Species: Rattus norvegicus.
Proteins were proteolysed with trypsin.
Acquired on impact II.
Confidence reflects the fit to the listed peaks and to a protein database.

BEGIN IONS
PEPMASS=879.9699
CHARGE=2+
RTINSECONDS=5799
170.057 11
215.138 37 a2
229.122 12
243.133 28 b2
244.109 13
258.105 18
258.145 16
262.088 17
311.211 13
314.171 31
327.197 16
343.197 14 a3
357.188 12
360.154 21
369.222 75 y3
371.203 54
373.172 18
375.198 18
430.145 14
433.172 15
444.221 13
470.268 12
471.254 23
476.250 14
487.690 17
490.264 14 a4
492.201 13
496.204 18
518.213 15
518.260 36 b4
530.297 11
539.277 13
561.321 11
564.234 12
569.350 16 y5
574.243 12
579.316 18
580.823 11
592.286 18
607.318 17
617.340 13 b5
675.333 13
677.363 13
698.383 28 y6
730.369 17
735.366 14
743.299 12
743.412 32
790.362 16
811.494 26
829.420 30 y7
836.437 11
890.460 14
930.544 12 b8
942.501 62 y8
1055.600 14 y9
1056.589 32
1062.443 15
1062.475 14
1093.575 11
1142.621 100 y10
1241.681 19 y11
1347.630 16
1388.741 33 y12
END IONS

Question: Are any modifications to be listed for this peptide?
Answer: No, there is none to report.

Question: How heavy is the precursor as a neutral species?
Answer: It comes to 1757.925 Da, via (m/z − 1.00728) × 2.

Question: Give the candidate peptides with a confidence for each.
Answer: LEQFVSILMESIPPR
Confidence: almost certain

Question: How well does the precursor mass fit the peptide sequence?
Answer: Compared with the calculated m/z (879.9766), the error amounts to -7.6 ppm.

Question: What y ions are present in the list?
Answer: y3, y5, y6, y7, y8, y9, y10, y11 and y12.

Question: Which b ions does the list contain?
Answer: b2, b4, b5 and b8.

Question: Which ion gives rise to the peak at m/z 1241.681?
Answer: The peak at m/z 1241.681 is the ion y11, which here means the last 11 residues (VSILMESIPPR), charge 1+.